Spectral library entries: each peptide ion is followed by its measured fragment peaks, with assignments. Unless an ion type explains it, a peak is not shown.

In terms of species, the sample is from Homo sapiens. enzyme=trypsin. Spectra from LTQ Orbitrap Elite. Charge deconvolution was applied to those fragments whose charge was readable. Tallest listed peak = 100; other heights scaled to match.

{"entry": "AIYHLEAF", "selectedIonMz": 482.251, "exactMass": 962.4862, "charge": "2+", "moz": [798.412,779.370,727.381,598.334,485.252,414.215,301.130,237.124,185.129,166.087,157.133,120.081,110.071], "relInt": [21.6,10.2,40.4,12.2,23.9,11.2,17.0,19.0,11.4,84.1,47.7,100.0,13.9], "label": ["b(7)","y(6)","b(6)","b(5)","b(4)","int(IYH)","int(YH)","y(2)","b(2)","y(1)","a(2)","immonium F","immonium H"]}
Est. probability: 99%

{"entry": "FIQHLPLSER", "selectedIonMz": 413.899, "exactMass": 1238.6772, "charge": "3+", "moz": [961.516,851.477,639.369,601.333,526.278,504.275,391.193,379.212,301.166,233.165,175.120,120.081,110.072], "relInt": [27.7,11.1,11.1,90.4,18.3,12.7,23.5,15.9,22.2,28.5,14.9,100.0,16.4], "label": ["y(8)-H2O","y(7)","b(5)","y(5)","b(4)","y(4)","y(3)","int(IQH)","y(5)++","a(2)","y(1)","immonium F","immonium H"]}
Est. probability: 99%

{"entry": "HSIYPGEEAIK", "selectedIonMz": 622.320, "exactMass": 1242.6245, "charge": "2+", "moz": [1243.629,1106.569,1019.556,906.466,743.398,597.289,501.248,457.703,457.205,259.091,241.085,225.098,147.113,129.103,110.071], "relInt": [100.0,14.3,12.1,13.2,19.8,6.4,7.4,5.8,5.5,6.0,5.7,25.8,11.6,10.1,54.9], "label": ["precursor","y(10)","y(9)","y(8)","y(7)","int(PGEEAI)","b(4)","b(8)++ isotope","b(8)++","int(EE)","int(EE-H2O)","b(2)","y(1)","y(1)-H2O","immonium H"]}
Est. probability: 99%